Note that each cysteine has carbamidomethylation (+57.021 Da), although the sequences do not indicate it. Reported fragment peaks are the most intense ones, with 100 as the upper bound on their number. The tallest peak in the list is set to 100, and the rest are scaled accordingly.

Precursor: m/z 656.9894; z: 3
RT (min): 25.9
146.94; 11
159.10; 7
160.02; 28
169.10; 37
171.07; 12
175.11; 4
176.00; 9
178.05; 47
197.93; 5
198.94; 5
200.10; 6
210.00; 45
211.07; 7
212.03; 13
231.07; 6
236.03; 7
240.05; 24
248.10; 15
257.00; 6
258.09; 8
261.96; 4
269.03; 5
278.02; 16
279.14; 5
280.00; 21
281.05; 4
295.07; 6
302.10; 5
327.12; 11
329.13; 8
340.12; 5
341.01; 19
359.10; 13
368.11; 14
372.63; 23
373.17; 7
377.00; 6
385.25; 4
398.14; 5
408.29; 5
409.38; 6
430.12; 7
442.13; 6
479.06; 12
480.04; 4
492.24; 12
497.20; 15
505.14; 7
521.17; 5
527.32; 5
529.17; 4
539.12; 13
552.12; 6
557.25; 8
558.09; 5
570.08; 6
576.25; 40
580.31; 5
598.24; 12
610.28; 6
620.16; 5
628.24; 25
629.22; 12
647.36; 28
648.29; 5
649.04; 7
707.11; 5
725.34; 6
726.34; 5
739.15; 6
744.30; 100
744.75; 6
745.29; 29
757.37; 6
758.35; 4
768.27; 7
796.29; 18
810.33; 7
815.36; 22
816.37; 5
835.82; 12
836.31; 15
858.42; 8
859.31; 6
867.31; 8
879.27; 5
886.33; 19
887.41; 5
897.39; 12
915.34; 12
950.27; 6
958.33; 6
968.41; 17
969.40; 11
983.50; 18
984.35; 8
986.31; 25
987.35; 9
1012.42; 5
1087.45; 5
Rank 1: EGGDPTKTEAPAAPAAQETK (very high)
Calculated monoisotopic mass: 1967.9436 Da
Cleavages seen: 13 of 19
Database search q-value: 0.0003
Fragment annotation: {"146.94": "y(1)", "159.10": "a(2)", "169.10": "b(2)-H2O", "231.07": "y(2)-NH3", "248.10": "y(2)", "341.01": "b(4)-H2O", "359.10": "b(4)", "372.63": "y(7)^2+", "492.24": "y(10)^2+", "505.14": "y(4)", "539.12": "b(6)-H2O", "557.25": "b(6)", "576.25": "y(5)", "647.36": "y(6)", "648.29": "y(6) M+1", "744.30": "y(7)", "757.37": "y(15)^2+", "768.27": "b(8)-H2O", "815.36": "y(8)", "816.37": "y(8) M+1", "886.33": "y(9)", "897.39": "b(9)-H2O", "915.34": "b(9)", "968.41": "b(10)-H2O", "969.40": "b(10)-H2O M+1", "983.50": "y(10)", "984.35": "y(10) M+1", "986.31": "b(10)", "987.35": "b(10) M+1"}

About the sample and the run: Protease: trypsin. Fragmentation method: HCD. Fragment masses are of low resolution, good to about 0.5 m/z.